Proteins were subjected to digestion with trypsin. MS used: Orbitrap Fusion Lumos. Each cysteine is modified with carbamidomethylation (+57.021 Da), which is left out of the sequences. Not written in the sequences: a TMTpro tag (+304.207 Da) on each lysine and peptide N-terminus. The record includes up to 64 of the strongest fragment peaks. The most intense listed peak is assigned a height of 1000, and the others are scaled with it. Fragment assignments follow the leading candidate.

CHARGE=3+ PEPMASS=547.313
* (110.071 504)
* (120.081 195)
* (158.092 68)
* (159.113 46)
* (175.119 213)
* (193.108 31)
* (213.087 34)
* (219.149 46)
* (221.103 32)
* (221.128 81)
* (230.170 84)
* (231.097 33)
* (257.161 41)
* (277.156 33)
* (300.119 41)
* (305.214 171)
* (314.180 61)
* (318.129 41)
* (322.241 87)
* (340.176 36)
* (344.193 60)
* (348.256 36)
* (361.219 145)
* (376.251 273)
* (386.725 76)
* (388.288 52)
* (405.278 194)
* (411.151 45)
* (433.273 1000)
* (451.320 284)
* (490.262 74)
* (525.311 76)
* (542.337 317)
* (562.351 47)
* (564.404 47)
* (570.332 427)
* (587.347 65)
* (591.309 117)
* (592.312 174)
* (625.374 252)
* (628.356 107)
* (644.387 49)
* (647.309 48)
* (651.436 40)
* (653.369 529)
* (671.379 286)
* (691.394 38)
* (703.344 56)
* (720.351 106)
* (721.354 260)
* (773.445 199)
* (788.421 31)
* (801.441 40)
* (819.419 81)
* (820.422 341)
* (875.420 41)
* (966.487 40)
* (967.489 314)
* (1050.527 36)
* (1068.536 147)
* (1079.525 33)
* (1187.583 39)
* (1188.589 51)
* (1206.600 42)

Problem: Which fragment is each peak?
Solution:
305.21 whole tag
348.26 a(1)
376.25 b(1)
451.32 y(1)
564.40 y(2)
587.35 b(3)
651.44 y(3)
788.42 b(5)

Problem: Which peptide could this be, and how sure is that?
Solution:
  APNSNNSSIK	99%
Apparently also in the isolation window: QHTFVETESVR, charge 3, m/z 546.29; its peaks: y(1) 175.12, y(3) 361.22, y(4) 490.26, b(2) 570.33, y(5) 591.31, b(3) 671.38, y(6) 720.35, y(7) 819.42, y(8) 966.49